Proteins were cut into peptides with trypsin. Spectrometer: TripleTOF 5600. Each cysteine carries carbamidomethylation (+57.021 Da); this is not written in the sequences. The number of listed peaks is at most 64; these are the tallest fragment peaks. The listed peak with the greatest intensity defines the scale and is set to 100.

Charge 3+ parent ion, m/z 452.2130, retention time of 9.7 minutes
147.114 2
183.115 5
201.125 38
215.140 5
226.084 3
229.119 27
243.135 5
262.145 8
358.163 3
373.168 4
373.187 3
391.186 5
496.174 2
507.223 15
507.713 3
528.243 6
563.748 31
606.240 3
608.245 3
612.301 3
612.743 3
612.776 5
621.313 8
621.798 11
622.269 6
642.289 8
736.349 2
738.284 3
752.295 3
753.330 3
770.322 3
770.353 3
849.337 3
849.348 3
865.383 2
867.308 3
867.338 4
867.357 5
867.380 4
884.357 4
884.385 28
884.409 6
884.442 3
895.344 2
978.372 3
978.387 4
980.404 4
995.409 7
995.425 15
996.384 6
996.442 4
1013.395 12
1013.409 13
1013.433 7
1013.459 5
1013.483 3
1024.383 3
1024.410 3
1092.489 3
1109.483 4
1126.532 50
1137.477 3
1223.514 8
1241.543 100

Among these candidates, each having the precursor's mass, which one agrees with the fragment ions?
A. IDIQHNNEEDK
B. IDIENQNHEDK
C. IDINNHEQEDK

B, namely IDIENQNHEDK.

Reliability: 0.99
Annotation: y1+ = 147.11, a2+ = 201.13, IE-CO internal = 215.14, b2+ = 229.12, IE internal = 243.14, y2+ = 262.15, DIE internal = 358.16, y3-H2O+ = 373.17, y3+ = 391.19, y8++ = 507.22, y4+ = 528.24, y5+ = 642.29, y6-NH3+ = 753.33, y6+ = 770.35, y7-NH3+ = 867.36, y7+ = 884.39, y8-H2O+ = 995.43, y8+ = 1013.43, y9-NH3+ = 1109.48, y9+ = 1126.53, y10-H2O+ = 1223.51, y10+ = 1241.54